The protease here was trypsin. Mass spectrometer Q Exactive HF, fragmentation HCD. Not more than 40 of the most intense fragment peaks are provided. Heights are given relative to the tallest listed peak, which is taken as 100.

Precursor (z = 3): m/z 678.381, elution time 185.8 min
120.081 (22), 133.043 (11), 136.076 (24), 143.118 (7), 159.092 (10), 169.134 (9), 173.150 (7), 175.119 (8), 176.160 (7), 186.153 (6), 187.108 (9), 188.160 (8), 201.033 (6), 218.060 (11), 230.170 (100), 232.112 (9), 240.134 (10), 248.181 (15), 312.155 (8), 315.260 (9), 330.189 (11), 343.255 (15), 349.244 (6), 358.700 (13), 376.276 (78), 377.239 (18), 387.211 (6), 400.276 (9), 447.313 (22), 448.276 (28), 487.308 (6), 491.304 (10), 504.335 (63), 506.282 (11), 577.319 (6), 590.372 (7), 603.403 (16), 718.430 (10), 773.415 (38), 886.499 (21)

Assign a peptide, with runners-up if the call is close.
[TMT6plex]-FAPGGGGILGC[Carbamidomethyl]VDVGAK[TMT6plex]
Chance of being right: 99%

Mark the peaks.
120.08 (imm(F)), 133.04 (imm(C(cam))), 218.06 (internal GC[Carbamidomethyl]), 230.17 (cleaved tag), 349.24 (a1), 376.28 (y1), 377.24 (b1), 447.31 (y2), 448.28 (b2), 487.31 (y3-NH3), 504.34 (y3), 603.40 (y4), 718.43 (y5), 773.42 (b7), 886.50 (b8)

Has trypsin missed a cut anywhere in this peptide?
None present.

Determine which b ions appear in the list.
b1, b2, b7 and b8.

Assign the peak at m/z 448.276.
The signal at m/z 448.276 is annotated b2: the first 2 residues (FA), charge 1+.

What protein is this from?
Uncharacterized protein (EMIHUDRAFT_433056, R1D8N1), residues 321 to 337; the same sequence is also encoded elsewhere (other genes: 1).